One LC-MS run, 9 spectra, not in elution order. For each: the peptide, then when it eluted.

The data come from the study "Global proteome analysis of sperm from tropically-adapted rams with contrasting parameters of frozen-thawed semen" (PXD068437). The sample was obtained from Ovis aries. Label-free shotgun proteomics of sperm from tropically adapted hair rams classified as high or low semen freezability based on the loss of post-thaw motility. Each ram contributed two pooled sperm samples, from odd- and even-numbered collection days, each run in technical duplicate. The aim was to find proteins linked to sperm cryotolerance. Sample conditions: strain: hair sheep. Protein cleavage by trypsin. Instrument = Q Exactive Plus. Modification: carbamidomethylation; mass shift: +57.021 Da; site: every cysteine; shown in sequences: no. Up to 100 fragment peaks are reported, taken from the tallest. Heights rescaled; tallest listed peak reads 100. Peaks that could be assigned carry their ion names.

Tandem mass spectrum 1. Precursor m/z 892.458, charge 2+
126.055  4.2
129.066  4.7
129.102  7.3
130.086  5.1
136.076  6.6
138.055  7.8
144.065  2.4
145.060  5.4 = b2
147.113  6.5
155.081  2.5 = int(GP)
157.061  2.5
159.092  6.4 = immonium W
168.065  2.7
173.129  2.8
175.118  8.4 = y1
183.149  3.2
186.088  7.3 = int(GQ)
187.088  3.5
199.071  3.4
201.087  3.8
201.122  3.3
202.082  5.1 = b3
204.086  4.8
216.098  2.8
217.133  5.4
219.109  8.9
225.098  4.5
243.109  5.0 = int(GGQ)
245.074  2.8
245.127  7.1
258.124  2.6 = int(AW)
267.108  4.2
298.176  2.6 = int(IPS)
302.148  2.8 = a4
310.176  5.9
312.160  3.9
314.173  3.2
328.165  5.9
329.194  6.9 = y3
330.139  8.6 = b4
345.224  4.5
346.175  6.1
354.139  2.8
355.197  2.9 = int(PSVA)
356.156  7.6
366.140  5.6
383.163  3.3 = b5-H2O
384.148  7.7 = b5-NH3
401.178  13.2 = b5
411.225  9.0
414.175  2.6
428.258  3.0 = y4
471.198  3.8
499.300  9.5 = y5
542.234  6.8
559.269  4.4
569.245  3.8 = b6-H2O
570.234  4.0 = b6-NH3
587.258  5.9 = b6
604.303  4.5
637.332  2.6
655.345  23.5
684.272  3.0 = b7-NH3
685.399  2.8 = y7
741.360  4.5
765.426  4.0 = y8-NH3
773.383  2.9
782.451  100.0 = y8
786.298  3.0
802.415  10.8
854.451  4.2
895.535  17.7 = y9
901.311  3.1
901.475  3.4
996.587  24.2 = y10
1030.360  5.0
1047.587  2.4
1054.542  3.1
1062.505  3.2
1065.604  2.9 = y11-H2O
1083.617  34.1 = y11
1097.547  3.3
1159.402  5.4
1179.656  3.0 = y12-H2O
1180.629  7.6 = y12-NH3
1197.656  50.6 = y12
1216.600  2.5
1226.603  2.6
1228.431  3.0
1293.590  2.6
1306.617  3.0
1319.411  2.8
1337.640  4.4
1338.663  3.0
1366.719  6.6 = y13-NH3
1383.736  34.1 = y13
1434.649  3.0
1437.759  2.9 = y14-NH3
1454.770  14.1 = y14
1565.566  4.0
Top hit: SGGQAWNSTIPSVAVGPR
Confidence: high, 99%
Other contenders: nothing close
Recorded at 50.9 min

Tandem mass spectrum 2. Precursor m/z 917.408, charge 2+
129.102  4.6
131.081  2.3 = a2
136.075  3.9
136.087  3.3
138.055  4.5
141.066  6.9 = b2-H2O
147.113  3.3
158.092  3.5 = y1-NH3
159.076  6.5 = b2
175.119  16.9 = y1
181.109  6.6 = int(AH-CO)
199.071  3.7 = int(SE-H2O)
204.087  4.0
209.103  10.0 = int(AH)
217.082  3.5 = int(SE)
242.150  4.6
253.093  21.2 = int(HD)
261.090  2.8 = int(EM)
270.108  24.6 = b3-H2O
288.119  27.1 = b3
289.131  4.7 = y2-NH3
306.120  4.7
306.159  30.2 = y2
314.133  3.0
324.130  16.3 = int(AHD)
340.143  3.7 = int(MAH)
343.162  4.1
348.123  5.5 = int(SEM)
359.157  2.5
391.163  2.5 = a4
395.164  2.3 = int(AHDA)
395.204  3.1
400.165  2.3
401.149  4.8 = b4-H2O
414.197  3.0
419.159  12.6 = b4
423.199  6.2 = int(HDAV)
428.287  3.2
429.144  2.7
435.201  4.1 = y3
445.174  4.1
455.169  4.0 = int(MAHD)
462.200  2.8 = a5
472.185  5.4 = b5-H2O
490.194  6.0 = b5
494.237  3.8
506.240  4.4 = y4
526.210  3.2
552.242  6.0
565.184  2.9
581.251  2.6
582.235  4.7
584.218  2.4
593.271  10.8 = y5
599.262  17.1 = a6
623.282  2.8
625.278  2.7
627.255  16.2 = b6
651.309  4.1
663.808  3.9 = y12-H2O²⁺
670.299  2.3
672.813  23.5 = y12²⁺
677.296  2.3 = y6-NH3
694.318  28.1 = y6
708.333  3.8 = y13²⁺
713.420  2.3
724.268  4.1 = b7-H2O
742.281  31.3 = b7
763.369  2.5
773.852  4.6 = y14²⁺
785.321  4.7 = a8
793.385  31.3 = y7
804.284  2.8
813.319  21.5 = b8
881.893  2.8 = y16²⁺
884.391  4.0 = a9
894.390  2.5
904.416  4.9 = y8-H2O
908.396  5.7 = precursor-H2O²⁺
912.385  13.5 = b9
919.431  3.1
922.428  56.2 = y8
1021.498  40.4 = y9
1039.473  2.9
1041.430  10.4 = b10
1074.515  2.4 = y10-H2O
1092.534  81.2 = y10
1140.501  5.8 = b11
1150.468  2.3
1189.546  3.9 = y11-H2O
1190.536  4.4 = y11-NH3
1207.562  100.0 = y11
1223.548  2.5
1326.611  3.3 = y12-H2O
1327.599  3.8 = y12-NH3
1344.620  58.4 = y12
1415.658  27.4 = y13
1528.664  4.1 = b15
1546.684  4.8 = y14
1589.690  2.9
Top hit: ASEMAHDAVEVTSAEMR
Confidence: high, 99%
Other contenders: nothing close
Recorded at 38.1 min

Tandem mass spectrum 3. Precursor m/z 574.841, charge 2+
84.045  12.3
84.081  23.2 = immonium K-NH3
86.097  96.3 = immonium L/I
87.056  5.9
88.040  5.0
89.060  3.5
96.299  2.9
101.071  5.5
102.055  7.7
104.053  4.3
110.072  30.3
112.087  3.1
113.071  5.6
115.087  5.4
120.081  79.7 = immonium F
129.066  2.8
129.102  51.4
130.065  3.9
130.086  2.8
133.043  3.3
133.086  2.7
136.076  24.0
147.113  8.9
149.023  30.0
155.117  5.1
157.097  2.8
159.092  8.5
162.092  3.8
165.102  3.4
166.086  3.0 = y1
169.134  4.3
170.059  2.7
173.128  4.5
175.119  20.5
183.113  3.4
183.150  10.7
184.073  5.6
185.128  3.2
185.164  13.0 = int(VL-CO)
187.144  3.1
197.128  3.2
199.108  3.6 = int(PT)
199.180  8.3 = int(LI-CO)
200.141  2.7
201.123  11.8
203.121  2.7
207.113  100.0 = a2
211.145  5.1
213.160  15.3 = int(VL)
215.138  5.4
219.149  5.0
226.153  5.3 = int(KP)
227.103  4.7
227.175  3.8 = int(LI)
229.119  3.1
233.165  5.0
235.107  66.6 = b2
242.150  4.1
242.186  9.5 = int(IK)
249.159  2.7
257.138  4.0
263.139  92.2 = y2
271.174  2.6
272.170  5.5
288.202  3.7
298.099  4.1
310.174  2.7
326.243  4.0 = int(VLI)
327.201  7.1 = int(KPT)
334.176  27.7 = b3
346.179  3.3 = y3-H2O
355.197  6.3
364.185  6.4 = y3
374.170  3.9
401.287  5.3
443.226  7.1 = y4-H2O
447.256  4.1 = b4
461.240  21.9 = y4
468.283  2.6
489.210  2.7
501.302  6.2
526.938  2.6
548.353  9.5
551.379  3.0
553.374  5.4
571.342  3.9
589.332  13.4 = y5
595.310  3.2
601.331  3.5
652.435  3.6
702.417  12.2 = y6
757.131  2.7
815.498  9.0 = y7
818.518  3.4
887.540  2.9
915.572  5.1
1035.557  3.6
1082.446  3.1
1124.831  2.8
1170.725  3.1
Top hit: SFVLIKPTPF
Confidence: high, 99%
Other contenders: nothing close
Recorded at 66.9 min

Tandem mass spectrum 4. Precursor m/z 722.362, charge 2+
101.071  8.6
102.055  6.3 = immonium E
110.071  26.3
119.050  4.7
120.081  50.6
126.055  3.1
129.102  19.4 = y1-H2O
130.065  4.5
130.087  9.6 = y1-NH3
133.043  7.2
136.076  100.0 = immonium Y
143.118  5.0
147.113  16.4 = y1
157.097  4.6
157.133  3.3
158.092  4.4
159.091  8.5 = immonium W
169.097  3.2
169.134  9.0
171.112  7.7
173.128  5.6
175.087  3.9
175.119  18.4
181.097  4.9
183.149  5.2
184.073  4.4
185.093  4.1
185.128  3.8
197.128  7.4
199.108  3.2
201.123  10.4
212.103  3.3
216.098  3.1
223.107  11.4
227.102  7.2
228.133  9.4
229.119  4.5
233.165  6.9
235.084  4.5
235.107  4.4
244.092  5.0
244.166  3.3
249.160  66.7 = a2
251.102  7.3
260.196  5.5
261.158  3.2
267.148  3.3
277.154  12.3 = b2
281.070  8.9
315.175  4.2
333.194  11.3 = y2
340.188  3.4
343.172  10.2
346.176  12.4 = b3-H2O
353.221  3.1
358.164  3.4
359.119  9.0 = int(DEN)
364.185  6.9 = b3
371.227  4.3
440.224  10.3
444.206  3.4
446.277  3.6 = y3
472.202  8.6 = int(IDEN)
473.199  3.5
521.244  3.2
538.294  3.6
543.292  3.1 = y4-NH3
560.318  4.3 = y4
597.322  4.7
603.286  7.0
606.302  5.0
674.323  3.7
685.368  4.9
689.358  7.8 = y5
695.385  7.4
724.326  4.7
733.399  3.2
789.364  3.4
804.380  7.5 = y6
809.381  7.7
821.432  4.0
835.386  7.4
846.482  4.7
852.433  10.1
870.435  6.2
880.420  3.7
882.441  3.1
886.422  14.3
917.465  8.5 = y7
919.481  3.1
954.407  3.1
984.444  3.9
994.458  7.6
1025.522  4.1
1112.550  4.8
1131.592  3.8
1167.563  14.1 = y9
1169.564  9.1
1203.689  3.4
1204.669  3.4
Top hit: YISYIDENIWK
Confidence: high, 99%
Other contenders: nothing close
Recorded at 64.4 min

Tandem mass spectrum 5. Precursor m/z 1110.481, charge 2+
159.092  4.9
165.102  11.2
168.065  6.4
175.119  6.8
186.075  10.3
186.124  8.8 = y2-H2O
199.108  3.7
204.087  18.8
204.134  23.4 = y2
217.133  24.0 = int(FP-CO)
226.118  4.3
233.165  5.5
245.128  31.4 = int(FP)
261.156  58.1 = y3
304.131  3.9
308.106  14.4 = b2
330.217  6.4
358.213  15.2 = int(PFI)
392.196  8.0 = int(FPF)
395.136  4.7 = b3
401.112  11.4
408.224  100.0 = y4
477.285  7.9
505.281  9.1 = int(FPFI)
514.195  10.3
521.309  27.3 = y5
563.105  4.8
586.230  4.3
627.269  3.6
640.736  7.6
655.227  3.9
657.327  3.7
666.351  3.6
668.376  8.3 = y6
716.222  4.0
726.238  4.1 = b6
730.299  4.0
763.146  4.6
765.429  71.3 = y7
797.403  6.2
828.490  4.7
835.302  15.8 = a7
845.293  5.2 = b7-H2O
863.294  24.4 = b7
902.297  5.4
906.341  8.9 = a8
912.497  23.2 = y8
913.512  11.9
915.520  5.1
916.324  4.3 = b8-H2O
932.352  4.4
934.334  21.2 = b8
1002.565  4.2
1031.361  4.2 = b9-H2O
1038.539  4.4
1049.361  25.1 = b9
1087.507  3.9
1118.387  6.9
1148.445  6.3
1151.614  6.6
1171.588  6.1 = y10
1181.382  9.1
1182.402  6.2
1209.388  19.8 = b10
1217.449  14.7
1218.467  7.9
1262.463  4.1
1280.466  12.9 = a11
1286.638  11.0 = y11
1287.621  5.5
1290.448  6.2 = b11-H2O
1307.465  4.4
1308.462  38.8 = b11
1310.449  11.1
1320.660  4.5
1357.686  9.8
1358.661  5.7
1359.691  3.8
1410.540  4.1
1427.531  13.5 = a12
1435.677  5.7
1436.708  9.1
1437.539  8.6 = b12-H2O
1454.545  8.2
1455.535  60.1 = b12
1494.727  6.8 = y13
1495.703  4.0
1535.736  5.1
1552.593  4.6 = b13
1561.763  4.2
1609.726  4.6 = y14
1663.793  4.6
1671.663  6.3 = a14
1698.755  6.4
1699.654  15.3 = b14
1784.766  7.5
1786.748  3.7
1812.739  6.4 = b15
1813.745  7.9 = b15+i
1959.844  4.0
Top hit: FCSESDHAN[Deamidated]CVFPFIFGGK
Confidence: high, 99%
Other contenders: nothing close
Recorded at 81.3 min

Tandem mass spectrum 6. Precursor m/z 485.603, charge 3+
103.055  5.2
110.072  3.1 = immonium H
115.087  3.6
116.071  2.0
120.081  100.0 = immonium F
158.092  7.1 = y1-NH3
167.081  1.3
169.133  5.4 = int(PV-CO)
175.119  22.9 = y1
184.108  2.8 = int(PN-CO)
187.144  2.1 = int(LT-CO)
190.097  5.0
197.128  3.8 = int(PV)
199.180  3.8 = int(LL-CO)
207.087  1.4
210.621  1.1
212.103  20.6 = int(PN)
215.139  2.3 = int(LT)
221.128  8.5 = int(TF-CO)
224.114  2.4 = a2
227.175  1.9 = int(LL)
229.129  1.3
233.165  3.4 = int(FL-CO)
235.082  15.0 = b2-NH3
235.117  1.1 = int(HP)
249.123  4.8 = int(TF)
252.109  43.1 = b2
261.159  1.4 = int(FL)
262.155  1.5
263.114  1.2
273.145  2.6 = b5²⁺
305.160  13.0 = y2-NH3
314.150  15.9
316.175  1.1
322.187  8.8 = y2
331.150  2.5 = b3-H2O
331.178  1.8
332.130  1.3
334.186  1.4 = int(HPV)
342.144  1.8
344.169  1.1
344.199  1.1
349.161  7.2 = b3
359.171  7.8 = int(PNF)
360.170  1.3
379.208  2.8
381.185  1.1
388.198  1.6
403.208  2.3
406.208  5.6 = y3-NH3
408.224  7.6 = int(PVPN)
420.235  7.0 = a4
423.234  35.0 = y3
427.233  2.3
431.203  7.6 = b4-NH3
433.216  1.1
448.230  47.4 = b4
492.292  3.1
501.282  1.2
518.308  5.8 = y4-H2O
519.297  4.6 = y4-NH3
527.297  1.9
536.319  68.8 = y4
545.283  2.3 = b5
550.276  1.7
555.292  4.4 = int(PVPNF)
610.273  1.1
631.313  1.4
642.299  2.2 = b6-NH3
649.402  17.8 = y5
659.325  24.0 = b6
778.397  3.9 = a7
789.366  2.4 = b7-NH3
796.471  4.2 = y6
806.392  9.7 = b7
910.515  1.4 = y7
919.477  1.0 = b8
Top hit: NHPVPNFLLTFR
Confidence: high, 99%
Other contenders: nothing close
Recorded at 64.2 min

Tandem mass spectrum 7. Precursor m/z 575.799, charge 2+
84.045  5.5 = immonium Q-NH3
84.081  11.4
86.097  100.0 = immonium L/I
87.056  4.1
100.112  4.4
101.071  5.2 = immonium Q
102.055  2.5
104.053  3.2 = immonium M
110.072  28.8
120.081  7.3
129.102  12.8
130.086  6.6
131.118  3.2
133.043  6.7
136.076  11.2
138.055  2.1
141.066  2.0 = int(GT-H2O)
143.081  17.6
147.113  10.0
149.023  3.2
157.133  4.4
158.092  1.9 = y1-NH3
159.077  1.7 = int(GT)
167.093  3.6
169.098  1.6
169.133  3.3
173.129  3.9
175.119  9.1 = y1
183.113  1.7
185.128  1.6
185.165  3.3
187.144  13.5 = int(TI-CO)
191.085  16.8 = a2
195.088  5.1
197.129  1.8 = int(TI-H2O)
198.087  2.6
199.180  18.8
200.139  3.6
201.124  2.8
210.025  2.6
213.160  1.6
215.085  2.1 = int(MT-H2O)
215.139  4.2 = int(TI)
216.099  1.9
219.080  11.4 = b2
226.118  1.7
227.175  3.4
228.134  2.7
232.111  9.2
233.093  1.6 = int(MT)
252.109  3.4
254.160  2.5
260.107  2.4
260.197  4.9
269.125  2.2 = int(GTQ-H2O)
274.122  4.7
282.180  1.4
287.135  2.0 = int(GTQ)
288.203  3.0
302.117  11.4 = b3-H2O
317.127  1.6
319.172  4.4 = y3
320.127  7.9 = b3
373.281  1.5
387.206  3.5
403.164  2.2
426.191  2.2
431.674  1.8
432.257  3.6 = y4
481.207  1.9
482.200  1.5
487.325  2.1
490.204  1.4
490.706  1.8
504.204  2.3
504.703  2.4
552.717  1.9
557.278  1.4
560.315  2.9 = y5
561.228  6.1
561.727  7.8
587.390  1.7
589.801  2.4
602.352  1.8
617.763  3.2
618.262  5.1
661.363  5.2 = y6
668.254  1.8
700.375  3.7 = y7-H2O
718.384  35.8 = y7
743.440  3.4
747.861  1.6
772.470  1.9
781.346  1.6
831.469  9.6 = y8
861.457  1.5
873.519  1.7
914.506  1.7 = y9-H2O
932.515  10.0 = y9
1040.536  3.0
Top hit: SMTIGTQIGSR
Confidence: high, 99%
Other contenders: nothing close
Recorded at 32.3 min

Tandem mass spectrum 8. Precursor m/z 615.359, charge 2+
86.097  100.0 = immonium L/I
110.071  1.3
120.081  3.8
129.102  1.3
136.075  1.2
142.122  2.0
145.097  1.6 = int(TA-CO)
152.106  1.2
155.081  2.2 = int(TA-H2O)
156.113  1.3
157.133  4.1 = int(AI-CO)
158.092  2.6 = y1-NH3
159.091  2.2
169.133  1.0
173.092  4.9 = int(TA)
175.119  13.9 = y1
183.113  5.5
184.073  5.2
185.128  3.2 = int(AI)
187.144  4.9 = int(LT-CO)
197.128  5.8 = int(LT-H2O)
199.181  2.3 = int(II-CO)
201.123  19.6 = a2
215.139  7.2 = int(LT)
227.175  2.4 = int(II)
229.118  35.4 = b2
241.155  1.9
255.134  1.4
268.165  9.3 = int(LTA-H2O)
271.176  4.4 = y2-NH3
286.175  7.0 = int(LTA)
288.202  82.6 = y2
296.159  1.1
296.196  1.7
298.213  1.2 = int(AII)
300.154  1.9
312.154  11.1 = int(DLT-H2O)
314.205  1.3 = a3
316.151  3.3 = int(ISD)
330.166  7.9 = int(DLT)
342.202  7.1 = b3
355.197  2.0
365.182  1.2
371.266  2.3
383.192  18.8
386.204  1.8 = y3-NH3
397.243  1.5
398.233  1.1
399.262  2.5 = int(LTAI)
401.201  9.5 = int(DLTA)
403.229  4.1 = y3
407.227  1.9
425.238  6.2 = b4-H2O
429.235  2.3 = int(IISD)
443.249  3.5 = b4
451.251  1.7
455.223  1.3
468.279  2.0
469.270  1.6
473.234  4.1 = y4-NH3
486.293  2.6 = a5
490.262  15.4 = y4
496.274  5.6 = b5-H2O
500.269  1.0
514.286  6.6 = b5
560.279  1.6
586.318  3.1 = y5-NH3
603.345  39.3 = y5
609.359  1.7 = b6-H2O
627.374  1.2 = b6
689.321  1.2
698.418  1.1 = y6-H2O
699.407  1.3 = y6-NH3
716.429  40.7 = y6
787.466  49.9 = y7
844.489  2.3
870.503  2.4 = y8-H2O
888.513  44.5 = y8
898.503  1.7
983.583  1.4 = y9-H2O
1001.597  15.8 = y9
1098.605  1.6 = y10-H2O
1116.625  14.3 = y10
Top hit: IDLTAIISDLR
Confidence: high, 99%
Other contenders: nothing close
Recorded at 100.6 min

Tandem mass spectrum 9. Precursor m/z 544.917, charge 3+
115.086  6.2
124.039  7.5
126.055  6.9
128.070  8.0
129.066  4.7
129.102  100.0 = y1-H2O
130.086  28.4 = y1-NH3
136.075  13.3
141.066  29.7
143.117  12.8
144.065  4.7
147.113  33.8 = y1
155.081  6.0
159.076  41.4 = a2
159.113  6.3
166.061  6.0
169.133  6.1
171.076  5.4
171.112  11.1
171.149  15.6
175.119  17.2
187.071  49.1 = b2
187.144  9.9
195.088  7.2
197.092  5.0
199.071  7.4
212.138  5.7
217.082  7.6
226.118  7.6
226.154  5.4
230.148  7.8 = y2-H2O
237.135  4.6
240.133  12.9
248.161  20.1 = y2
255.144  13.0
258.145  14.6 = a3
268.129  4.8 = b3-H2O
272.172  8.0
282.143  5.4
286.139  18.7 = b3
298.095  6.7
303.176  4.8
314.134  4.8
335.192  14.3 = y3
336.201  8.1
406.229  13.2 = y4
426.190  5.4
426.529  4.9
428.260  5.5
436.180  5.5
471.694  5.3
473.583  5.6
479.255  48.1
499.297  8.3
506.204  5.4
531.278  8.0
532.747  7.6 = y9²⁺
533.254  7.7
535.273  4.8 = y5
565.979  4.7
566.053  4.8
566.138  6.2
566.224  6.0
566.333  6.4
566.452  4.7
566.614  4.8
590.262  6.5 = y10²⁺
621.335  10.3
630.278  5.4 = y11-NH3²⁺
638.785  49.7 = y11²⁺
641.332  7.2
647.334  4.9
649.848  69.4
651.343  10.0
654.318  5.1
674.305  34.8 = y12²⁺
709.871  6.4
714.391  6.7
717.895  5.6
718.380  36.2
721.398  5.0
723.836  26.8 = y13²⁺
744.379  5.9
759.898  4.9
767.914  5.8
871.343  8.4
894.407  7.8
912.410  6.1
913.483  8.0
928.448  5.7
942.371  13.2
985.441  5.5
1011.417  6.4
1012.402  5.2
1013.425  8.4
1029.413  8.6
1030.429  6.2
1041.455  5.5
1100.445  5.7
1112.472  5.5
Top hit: GEVAPDRDEEEASTK
Confidence: high, 99%
Other contenders: nothing close
Recorded at 28.4 min